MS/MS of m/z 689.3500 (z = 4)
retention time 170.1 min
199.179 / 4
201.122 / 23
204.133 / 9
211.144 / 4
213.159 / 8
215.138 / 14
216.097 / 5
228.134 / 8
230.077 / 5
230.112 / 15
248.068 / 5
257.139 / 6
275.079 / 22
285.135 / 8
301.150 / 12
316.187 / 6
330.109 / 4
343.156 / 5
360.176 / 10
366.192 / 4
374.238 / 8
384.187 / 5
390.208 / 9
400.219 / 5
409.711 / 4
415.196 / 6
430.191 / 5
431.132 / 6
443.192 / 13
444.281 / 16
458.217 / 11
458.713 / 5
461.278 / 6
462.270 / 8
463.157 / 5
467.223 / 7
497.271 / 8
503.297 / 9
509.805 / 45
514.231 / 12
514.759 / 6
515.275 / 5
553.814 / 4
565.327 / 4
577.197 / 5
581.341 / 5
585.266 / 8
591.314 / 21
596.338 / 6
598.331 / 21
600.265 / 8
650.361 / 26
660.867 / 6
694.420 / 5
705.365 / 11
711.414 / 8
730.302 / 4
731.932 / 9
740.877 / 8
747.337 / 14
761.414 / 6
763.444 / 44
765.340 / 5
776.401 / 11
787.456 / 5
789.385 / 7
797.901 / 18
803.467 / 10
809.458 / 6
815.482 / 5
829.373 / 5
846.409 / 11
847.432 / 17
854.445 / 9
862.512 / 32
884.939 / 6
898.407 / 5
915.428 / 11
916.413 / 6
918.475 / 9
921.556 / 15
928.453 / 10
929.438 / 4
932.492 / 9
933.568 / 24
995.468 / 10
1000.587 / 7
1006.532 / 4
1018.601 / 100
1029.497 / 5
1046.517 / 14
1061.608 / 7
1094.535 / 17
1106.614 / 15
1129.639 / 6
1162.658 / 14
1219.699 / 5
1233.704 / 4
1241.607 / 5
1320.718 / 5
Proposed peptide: NNKNEFVSLINC(+57.02)SSQPPLISHGIGK via the M+1 peak, favoured / NNKNEFVSLIN(+0.98)C(+57.02)SSQPPLISHGIGK, outside chance
Taxon: Homo sapiens | Precursor neutral mass: 2753.371 Da (M+1 peak)
Interpreted peaks under the best match:
ion	m/z
y2	204.133
int(GIG)	228.134
y4	374.238
b7-NH3²⁺	415.196
b8-H2O²⁺	458.217
b8-NH3²⁺	458.713
y9²⁺	461.278
int(C(+57.02)SSQ)	463.157
b8²⁺	467.223
y10²⁺	509.805
b9-H2O²⁺	514.759
y11-NH3²⁺	565.327
y6	598.331
b5	600.265
y13²⁺	660.867
y7	711.414
b6-NH3	730.302
y14²⁺	740.877
b6	747.337
y15-NH3²⁺	789.385
y15²⁺	797.901
b7-NH3	829.373
b7	846.409
y16²⁺	854.445
b8-H2O	915.428
b8-NH3	916.413
parent³⁺	918.475
y9	921.556
y10-H2O	1000.587
y10	1018.601
b9-NH3	1029.497
b9	1046.517
y11-NH3	1129.639
y12	1233.704
y13	1320.718

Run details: Organism: Homo sapiens. Experimental condition: material: glioblastoma cell line cells. Fragmentation by HCD.